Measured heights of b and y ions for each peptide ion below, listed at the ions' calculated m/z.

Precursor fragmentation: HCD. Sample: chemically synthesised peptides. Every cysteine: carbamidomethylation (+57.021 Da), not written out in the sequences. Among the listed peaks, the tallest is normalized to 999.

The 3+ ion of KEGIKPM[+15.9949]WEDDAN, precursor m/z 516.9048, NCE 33
133.061[999] [y1];
204.098[25] [y2];
258.145[83] [b2];
278.676[8] [b5^2];
315.166[26] [b3];
327.203[32] [b6^2];
428.250[85] [b4];
493.760[38] [b8^2];
556.345[81] [b5];
558.281[60] [b9^2];
615.795[110] [b10^2];
673.308[314] [b11^2];
708.827[46] [b12^2]

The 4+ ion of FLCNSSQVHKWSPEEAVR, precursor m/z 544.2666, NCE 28
175.119[48] [y1];
261.160[158] [b2];
274.187[15] [y2];
345.224[64] [y3];
350.685[156] [y6^2];
394.201[18] [y7^2];
421.190[27] [b3];
474.267[124] [y4];
547.278[23] [y14^3];
551.288[88] [y9^2];
585.292[105] [y15^3];
603.310[68] [y5];
619.817[111] [y10^2];
638.636[999] [y16^3];
669.352[61] [y11^2];
676.330[135] [y17^3];
694.332[23] [b11^2];
700.362[204] [y6];
776.897[111] [y13^2];
787.394[102] [y7];
820.413[185] [y14^2];
877.434[110] [y15^2];
957.450[24] [y16^2];
973.474[121] [y8]

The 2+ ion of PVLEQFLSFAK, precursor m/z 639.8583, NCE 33
147.113[276] [y1];
197.128[999] [b2];
218.150[101] [y2];
310.213[254] [b3];
365.218[151] [y3];
439.255[111] [b4];
452.250[262] [y4];
565.334[155] [y5];
567.314[64] [b5];
712.403[214] [y6];
714.382[94] [b6];
840.461[217] [y7];
969.504[428] [y8];
1082.588[894] [y9];
1181.656[231] [y10]

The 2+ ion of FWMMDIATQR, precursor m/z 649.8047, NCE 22
175.119[27] [y1];
303.178[30] [y2];
334.155[750] [b2];
404.225[89] [y3];
465.195[216] [b3];
475.262[166] [y4];
483.231[44] [y8^2];
576.270[112] [y9^2];
588.346[103] [y5];
596.236[26] [b4];
703.373[253] [y6];
711.263[44] [b5];
824.347[43] [b6];
834.414[454] [y7];
895.384[38] [b7];
965.454[999] [y8];
996.432[6] [b8];
1124.490[4] [b9];
1151.534[31] [y9]

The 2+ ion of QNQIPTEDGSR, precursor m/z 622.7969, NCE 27
175.119[6] [y1];
243.109[92] [b2];
262.151[2] [y2];
319.172[59] [y3];
371.167[185] [b3];
381.175[65] [y7^2];
434.199[25] [y4];
437.717[8] [y8^2];
484.251[97] [b4];
501.746[3] [y9^2];
558.768[4] [y10^2];
563.242[11] [y5];
581.304[2] [b5];
664.290[22] [y6];
761.342[999] [y7];
811.394[1] [b7];
874.427[86] [y8];
926.421[1] [b8];
1002.485[51] [y9];
1116.528[8] [y10]

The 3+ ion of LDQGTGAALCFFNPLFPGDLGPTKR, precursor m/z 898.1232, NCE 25
175.119[61] [y1];
229.118[206] [b2];
336.214[95] [y6^2];
357.177[272] [b3];
414.198[127] [b4];
470.764[683] [y9^2];
515.246[176] [b5];
544.298[241] [y10^2];
558.336[76] [y5];
572.267[50] [b6];
643.305[133] [b7];
649.367[370] [y12^2];
671.420[181] [y6];
706.388[140] [y13^2];
714.342[135] [b8];
779.922[90] [y14^2];
827.426[161] [b9];
843.468[67] [y8];
853.457[186] [y15^2];
933.472[431] [y16^2];
940.521[999] [y9];
990.014[434] [y17^2];
1025.533[579] [y18^2];
1061.051[257] [y19^2];
1087.589[248] [y10];
1089.562[734] [y20^2];
1134.525[54] [b11];
1140.086[355] [y21^2];
1168.596[763] [y22^2];
1232.626[118] [y23^2];
1281.593[49] [b12];
1290.139[72] [y24^2];
1297.726[183] [y12];
1395.636[124] [b13];
1411.769[44] [y13];
1558.838[46] [y14]

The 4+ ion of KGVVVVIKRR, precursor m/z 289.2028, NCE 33
175.119[999] [y1];
186.124[117] [b2];
230.161[116] [y3^2];
285.192[477] [b3];
286.703[485] [y4^2];
336.237[739] [y5^2];
384.261[400] [b4];
385.772[330] [y6^2];
435.306[60] [y7^2];
459.315[156] [y3];
483.329[44] [b5];
572.399[71] [y4]

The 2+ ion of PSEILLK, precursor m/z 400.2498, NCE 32
147.113[776] [y1];
185.092[262] [b2];
260.197[755] [y2];
314.135[597] [b3];
373.281[327] [y3];
427.219[741] [b4];
486.365[197] [y4];
540.303[206] [b5];
615.408[213] [y5];
702.440[999] [y6]

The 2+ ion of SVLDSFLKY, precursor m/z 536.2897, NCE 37
182.081[148] [y1];
187.108[925] [b2];
300.192[43] [b3];
310.176[999] [y2];
415.219[25] [b4];
423.260[247] [y3];
502.251[15] [b5];
570.329[77] [y4];
649.319[8] [b6];
657.361[230] [y5];
772.388[252] [y6];
885.472[360] [y7];
984.540[8] [y8]

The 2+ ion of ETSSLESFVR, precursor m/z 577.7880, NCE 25
175.119[116] [y1];
231.098[126] [b2];
274.187[93] [y2];
318.130[15] [b3];
375.711[36] [y6^2];
405.162[20] [b4];
419.227[23] [y7^2];
421.256[112] [y3];
462.743[56] [y8^2];
508.288[532] [y4];
513.267[22] [y9^2];
518.246[22] [b5];
637.330[999] [y5];
647.288[4] [b6];
750.414[361] [y6];
837.446[243] [y7];
924.479[559] [y8];
980.457[5] [b9];
1025.526[21] [y9]

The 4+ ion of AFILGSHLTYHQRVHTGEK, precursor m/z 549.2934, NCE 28
147.113[62] [y1];
219.113[242] [b2];
332.197[71] [b3];
434.225[20] [y4];
535.946[75] [y13^3];
546.289[25] [y9^2];
564.957[26] [y14^3];
583.964[433] [y15^3];
621.659[866] [y16^3];
659.354[999] [y17^3];
678.344[87] [y11^2];
708.376[105] [y18^3];
734.886[56] [y12^2];
803.416[71] [y13^2];
846.932[19] [y14^2];
875.443[194] [y15^2];
931.985[59] [y16^2]

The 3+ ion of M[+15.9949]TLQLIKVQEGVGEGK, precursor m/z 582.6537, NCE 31
147.113[272] [y1];
204.134[489] [y2];
249.090[604] [b2];
362.174[289] [b3];
390.198[362] [y4];
490.233[87] [b4];
515.780[785] [y10^2];
546.288[422] [y6];
572.322[603] [y11^2];
603.317[88] [b5];
628.864[845] [y12^2];
675.331[367] [y7];
692.893[999] [y13^2];
749.435[960] [y14^2];
799.959[262] [y15^2];
803.389[324] [y8];
902.458[554] [y9];
1030.553[329] [y10];
1143.637[79] [y11]

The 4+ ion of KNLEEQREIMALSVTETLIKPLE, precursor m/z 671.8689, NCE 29
148.060[422] [y1];
261.145[64] [y2];
358.197[191] [y3];
471.779[22] [y8^2];
486.292[101] [y4];
514.936[38] [b13^3];
581.642[43] [b15^3];
599.376[149] [y5];
636.324[46] [b10^2];
658.338[74] [b17^3];
671.843[999] [b11^2];
712.460[70] [y6];
728.385[137] [b12^2];
771.901[152] [b13^2];
813.508[39] [y7];
821.435[83] [b14^2];
871.959[98] [b15^2];
898.474[38] [b7];
936.480[51] [b16^2];
942.551[33] [y8];
1043.546[47] [b18^2]